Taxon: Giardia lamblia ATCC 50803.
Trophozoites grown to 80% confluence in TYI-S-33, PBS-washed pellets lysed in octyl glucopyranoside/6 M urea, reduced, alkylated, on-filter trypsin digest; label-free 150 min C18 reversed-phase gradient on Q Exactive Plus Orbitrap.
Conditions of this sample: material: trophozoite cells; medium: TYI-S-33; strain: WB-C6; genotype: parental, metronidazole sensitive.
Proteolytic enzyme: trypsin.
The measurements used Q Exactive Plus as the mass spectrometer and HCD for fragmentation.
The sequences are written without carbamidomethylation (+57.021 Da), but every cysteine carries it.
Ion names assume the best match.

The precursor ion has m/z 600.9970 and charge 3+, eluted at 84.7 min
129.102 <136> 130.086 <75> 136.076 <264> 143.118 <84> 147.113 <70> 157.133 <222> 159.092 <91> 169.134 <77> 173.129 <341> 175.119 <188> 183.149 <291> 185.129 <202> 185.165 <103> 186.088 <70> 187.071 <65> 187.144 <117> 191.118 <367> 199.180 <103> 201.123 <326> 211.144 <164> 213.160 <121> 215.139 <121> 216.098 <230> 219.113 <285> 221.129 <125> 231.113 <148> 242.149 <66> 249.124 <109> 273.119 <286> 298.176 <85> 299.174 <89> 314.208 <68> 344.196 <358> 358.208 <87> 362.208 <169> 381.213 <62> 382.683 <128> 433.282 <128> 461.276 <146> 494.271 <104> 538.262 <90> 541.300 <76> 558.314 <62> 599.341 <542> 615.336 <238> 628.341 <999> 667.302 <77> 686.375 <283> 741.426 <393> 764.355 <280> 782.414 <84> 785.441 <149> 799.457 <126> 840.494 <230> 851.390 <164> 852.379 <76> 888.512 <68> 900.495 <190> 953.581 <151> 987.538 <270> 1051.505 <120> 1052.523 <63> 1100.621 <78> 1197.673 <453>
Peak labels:
ion	m/z
y1	175.119
y4	558.314
y5	615.336
y6	686.375
y7	799.457
y9	987.538
y9^2	494.271
y10	1100.621
y11	1197.673
y11^2	599.341
b2	219.113
a2	191.118
internal LAG	242.149
internal SQG	273.119
internal PLS	298.176
Candidate: FASQGIPLSTLAGHVFR, firm
Modifications: none | Calculated monoisotopic mass: 1799.9683 Da | Intensity explained: 30% | Cleavages seen: 9 of 16 | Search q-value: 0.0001 | Species: Giardia intestinalis | Measured neutral mass: 1799.969 Da | Residues whose order the peaks leave open: F1-A2, S3-I6, S9-T10, H14-F16